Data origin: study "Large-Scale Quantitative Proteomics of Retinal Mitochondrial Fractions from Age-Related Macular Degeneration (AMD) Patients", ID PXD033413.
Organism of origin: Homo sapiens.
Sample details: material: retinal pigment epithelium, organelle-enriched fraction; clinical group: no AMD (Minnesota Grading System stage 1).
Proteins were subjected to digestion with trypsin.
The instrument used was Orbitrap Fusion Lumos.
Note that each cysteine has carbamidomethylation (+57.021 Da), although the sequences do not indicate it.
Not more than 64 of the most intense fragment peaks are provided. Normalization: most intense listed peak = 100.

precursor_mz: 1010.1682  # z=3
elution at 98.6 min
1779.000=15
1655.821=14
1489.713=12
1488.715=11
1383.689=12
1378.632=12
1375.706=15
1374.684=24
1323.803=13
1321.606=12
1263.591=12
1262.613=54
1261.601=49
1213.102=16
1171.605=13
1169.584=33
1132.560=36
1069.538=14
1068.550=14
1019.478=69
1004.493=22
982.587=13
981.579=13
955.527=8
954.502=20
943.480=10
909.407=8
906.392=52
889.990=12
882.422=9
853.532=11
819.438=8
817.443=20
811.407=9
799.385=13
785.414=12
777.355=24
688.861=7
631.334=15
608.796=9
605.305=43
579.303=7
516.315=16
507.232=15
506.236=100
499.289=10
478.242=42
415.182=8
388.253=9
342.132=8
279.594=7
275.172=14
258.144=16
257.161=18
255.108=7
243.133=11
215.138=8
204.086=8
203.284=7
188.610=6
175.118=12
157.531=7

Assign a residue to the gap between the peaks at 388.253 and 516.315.
A difference of 128.062 is observed; it matches glutamine (Q), residue mass 128.059.

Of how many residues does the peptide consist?
It has 28 residues.

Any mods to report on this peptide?
Yes, namely cyclisation to pyroglutamate on the N-terminus.

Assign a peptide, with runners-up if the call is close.
[-17.0265]-QGSLHVGDEILEINGTNVTNHSVDQLQK
Posterior probability: 99%

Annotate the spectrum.
215.138 (internal EI-CO), 243.133 (internal EI), 257.161 (y2-H2O), 258.144 (y2-NH3), 275.172 (y2), 388.253 (y3), 415.182 (internal GDEI), 478.242 (a5), 499.289 (y4-NH3), 506.236 (b5), 516.315 (y4), 605.305 (b6), 631.334 (y5), 777.355 (b8), 817.443 (y7), 906.392 (b9), 954.502 (y8), 1004.493 (precursor-NH3³⁺), 1019.478 (b10), 1068.550 (y9), 1132.560 (b11), 1169.584 (y10), 1261.601 (b12), 1262.613 (b12 isotope), 1374.684 (b13), 1488.715 (b14), 1489.713 (b14 isotope)

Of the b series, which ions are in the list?
b5, b6, b8, b9, b10, b11, b12, b13 and b14.

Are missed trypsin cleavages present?
No.